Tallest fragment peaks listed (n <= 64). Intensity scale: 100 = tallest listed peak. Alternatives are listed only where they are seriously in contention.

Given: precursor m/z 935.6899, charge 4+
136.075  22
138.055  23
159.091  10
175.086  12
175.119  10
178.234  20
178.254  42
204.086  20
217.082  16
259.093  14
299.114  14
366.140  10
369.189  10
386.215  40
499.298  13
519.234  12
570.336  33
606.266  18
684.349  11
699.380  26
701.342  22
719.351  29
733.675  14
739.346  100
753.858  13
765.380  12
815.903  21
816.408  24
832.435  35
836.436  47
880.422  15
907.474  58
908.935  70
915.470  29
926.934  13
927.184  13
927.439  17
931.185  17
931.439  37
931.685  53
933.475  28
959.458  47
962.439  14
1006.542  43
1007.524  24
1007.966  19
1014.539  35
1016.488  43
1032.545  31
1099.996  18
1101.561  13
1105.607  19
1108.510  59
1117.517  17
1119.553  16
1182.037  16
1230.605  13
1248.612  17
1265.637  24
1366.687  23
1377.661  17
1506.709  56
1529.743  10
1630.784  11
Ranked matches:
1. YFAHSILTVSEEEW(ox)NTGETYTC(cam)VVAHEALPNR: fairly high, 90%
Modified residues: oxidation on W14 and carbamidomethylation on C22; Molecular formula: C165H243N43O55S; Precursor error: +1.2 ppm; Source protein: Immunoglobulin heavy constant mu (IGHM, P01871); Position in protein: 392-423; Organism: Homo sapiens
Marked peaks: immonium Y = 136.075; immonium W = 159.091; y1 = 175.119; internal-SE = 217.082; internal-EE = 259.093; y3-NH3 = 369.189; y3 = 386.215; y4 = 499.298; b4 = 519.234; y5 = 570.336; b5 = 606.266; y6 = 699.380; b6-H2O = 701.342; b6 = 719.351; b13²⁺ = 753.858; y13²⁺ = 765.380; y14²⁺ = 815.903; y14²⁺ 13C = 816.408; b7 = 832.435; y7 = 836.436; y15²⁺ = 880.422; y8 = 907.474; y16²⁺ = 908.935; b8-H2O = 915.470; parent-H2O⁴⁺ = 931.185; parent-NH3⁴⁺ = 931.439; parent-NH3⁴⁺ 13C = 931.685; b8 = 933.475; y17²⁺ = 959.458; b16²⁺ = 962.439; y9 = 1006.542; y18-NH3²⁺ = 1007.966; b9-H2O = 1014.539; y18²⁺ = 1016.488; b9 = 1032.545; b10-H2O = 1101.561; y10 = 1105.607; y19-H2O²⁺ = 1108.510; y19²⁺ = 1117.517; y20²⁺ = 1182.037; b11-H2O = 1230.605; y11 = 1265.637; y12 = 1366.687; b12 = 1377.661; b13 = 1506.709; y13 = 1529.743; y14 = 1630.784

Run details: This one is from Homo sapiens. The sample: material: blood plasma, purified IgG; clinical group: prostate carcinoma; extract: HILIC N-glycopeptide enrichment. The peptides come from proteins digested with trypsin. Instrument: Orbitrap Fusion Lumos, HCD.